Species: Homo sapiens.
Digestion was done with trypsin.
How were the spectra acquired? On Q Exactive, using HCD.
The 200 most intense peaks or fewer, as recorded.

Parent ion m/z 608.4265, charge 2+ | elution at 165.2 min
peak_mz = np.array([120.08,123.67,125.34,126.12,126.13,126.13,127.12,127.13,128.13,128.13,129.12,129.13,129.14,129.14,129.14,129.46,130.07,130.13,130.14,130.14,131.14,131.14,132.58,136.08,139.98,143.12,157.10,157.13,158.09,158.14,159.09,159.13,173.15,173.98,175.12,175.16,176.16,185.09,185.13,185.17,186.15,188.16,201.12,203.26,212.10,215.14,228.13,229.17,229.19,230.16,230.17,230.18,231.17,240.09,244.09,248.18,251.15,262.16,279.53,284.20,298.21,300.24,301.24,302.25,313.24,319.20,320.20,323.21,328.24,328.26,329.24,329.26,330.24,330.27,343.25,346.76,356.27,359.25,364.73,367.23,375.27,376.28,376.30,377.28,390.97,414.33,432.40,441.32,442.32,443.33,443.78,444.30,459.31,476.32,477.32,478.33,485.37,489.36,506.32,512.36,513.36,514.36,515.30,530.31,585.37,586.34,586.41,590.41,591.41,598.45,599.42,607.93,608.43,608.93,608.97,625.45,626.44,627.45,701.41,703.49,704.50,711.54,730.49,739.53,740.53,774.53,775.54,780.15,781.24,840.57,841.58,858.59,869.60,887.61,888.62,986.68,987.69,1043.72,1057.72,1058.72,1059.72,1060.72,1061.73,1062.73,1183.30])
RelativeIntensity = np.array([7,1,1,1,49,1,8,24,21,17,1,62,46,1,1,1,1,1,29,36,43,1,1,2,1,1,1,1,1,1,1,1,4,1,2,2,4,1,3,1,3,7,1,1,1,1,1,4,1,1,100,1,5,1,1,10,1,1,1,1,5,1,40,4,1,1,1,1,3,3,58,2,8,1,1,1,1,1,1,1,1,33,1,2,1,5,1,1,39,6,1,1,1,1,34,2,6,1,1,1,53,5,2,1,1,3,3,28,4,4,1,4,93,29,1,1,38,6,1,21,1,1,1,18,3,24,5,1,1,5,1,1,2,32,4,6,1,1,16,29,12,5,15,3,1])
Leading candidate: (+229.16)-VLALLTK(+229.16)
Confidence: 98%
Modifications: a TMT 6/10/11-plex tag on the N-terminus and a TMT 6/10/11-plex tag on K7; Precursor mass error: +1.4 ppm; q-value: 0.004; Source protein: Neurobeachin-like protein 2 (NBEAL2, Q6ZNJ1); Location: 107-113; Organism: Homo sapiens; Residues whose order the peaks leave open: none
Explained peaks: {"376.28": "y1", "477.32": "y2", "590.41": "y3", "703.49": "y4", "774.53": "y5", "887.61": "y6", "329.24": "b1", "442.32": "b2", "513.36": "b3", "626.44": "b4", "739.53": "b5", "840.57": "b6", "359.25": "y1-NH3", "459.31": "y2-H2O", "869.60": "y6-H2O", "301.24": "a1", "414.33": "a2", "485.37": "a3", "598.45": "a4", "599.42": "precursor-H2O^2", "608.43": "precursor^2", "157.13": "int LA-CO", "185.13": "int LA", "215.14": "int LT", "298.21": "int LAL", "230.17": "intact tag", "126.12": "reporter ion", "126.13": "reporter ion", "126.13": "reporter ion", "127.12": "reporter ion", "127.13": "reporter ion", "128.13": "reporter ion", "128.13": "reporter ion", "129.12": "reporter ion", "129.13": "reporter ion", "129.14": "reporter ion", "129.14": "reporter ion", "129.14": "reporter ion", "130.13": "reporter ion", "130.14": "reporter ion", "130.14": "reporter ion", "131.14": "reporter ion", "131.14": "reporter ion", "231.17": "intact tag 13C", "302.25": "a1 13C", "330.24": "b1 13C", "377.28": "y1 13C", "443.33": "b2 13C", "478.33": "y2 13C", "514.36": "b3 13C", "591.41": "y3 13C", "608.93": "precursor^2 13C", "627.45": "b4 13C", "704.50": "y4 13C", "740.53": "b5 13C", "775.54": "y5 13C", "841.58": "b6 13C", "888.62": "y6 13C"}